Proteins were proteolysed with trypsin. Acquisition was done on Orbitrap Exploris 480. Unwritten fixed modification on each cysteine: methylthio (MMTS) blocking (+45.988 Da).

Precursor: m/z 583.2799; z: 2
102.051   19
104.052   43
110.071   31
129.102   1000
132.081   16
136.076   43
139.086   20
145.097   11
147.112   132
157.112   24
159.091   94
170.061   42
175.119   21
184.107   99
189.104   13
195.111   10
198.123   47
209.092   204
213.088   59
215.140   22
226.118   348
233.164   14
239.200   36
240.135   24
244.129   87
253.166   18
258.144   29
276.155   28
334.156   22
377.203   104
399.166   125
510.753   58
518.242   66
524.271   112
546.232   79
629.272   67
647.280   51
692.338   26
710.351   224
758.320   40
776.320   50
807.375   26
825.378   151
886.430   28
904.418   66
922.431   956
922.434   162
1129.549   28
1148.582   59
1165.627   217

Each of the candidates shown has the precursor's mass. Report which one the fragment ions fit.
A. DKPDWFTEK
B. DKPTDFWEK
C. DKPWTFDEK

Answer: A

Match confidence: almost certain
Peak labels:
129.102	y1-H2O
922.431	y7
226.118	b2-H2O
710.351	y5
825.378	y6
147.112	y1
399.166	int. PDW
524.271	y4
377.203	y3
159.091	immonium W
244.129	b2
546.232	int. PDWF
904.418	y7-H2O
213.088	int. PD
647.280	int. PDWFT
776.320	int. PDWFTE
258.144	y2-H2O
276.155	y2
692.338	y5-H2O
334.156	int. WF